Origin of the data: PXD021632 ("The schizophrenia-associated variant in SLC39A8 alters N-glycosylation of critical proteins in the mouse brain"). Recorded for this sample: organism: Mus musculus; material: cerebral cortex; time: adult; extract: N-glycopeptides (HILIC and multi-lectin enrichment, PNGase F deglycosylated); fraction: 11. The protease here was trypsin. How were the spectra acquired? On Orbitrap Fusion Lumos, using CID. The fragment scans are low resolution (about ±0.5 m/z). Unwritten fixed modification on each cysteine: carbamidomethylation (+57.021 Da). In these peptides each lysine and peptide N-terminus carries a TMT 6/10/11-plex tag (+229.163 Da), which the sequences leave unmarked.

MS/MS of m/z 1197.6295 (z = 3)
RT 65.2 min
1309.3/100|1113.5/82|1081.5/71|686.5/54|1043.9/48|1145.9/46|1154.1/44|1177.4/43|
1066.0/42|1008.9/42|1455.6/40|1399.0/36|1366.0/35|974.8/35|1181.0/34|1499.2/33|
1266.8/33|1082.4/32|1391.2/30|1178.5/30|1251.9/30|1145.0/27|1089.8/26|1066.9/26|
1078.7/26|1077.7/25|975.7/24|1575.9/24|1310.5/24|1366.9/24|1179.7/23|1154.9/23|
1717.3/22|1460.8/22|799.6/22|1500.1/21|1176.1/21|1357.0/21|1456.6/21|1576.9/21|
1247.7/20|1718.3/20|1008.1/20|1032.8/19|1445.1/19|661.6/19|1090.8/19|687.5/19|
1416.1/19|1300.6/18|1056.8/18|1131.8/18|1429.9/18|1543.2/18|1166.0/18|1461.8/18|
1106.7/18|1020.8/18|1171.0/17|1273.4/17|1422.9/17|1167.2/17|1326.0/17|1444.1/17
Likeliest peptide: NYSPYYN[+0.9840]TIDDLKDQIVDLTVGNNK [55%] / N[+0.9840]YSPYYNTIDDLKDQIVDLTVGNNK [25%] / something else [20%]
Localization is not certain.
Annotation for the first candidate:
1309.3/100 <b18(2+)>|1113.5/82 <?>|1081.5/71 <b14(2+)>|686.5/54 <?>|1043.9/48 <?>|1145.9/46 <b15(2+)>|1154.1/44 <?>|1177.4/43 <?>|
1066.0/42 <y15(2+)>|1008.9/42 <?>|1455.6/40 <?>|1399.0/36 <?>|1366.0/35 <b19(2+)>|974.8/35 <y7>|1181.0/34 <?>|1499.2/33 <y22(2+)>|
1266.8/33 <?>|1082.4/32 <?>|1391.2/30 <?>|1178.5/30 <?>|1251.9/30 <b17(2+)>|1145.0/27 <?>|1089.8/26 <y8>|1066.9/26 <?>|
1078.7/26 <?>|1077.7/25 <?>|975.7/24 <y7 iso1>|1575.9/24 <?>|1310.5/24 <?>|1366.9/24 <?>|1179.7/23 <y17(2+)>|1154.9/23 <?>|
1717.3/22 <?>|1460.8/22 <?>|799.6/22 <?>|1500.1/21 <?>|1176.1/21 <?>|1357.0/21 <?>|1456.6/21 <?>|1576.9/21 <?>|
1247.7/20 <?>|1718.3/20 <?>|1008.1/20 <y14(2+)>|1032.8/19 <?>|1445.1/19 <?>|661.6/19 <y4>|1090.8/19 <y8 iso1>|687.5/19 <?>|
1416.1/19 <b20(2+)>|1300.6/18 <?>|1056.8/18 <y15-H2O(2+)>|1131.8/18 <?>|1429.9/18 <y11>|1543.2/18 <?>|1166.0/18 <?>|1461.8/18 <?>|
1106.7/18 <?>|1020.8/18 <?>|1171.0/17 <?>|1273.4/17 <?>|1422.9/17 <?>|1167.2/17 <?>|1326.0/17 <?>|1444.1/17 <?>